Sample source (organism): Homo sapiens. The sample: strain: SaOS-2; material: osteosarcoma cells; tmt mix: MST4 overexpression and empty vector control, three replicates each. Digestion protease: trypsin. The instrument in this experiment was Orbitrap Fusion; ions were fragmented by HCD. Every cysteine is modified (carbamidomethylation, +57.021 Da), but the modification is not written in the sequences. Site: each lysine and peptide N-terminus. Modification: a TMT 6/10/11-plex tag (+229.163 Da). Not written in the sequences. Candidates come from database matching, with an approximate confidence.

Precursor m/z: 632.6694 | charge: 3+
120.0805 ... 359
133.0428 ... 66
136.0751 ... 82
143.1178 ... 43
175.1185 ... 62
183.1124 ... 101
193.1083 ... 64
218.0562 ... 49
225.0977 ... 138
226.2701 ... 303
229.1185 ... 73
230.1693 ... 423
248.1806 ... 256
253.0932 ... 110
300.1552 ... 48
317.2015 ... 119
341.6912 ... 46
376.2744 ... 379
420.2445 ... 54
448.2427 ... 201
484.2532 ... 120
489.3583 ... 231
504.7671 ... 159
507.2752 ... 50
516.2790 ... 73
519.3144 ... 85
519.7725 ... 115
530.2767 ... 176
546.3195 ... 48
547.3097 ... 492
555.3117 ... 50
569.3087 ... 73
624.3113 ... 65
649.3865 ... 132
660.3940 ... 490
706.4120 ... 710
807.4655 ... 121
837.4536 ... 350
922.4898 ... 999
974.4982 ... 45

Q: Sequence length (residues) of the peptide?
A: Residue count: 12.

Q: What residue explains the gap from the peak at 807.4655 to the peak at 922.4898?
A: Here the gap is 115.0243, a match for aspartate (D) with its residue mass of 115.0269.

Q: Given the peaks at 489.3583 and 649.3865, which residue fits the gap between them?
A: The residue matching the gap of 160.0282 is cysteine (C) with carbamidomethylation, residue mass 160.0306.

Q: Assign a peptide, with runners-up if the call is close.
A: SMVLFDHMGCLK
P(correct): 0.99

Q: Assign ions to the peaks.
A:
120.0805 → imm(F)
133.0428 → imm(C(cam))
225.0977 → int(DH-CO)
230.1693 → intact tag
253.0932 → int(DH)
317.2015 → b1
376.2744 → y1
420.2445 → a2
448.2427 → b2
489.3583 → y2
519.3144 → a3
530.2767 → b7^2
547.3097 → b3
624.3113 → b9^2
649.3865 → y3
660.3940 → b4
706.4120 → y4
807.4655 → b5
837.4536 → y5
922.4898 → b6
974.4982 → y6

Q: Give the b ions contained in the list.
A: b1, b2, b3, b4, b5, b6, b7 and b9.

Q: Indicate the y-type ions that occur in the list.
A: y1, y2, y3, y4, y5 and y6.

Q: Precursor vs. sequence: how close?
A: That is an error of -0.5 ppm, since the calculated m/z is 632.6697.

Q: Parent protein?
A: DNA topoisomerase 2-beta (TOP2B, Q02880), residues 1020 to 1031.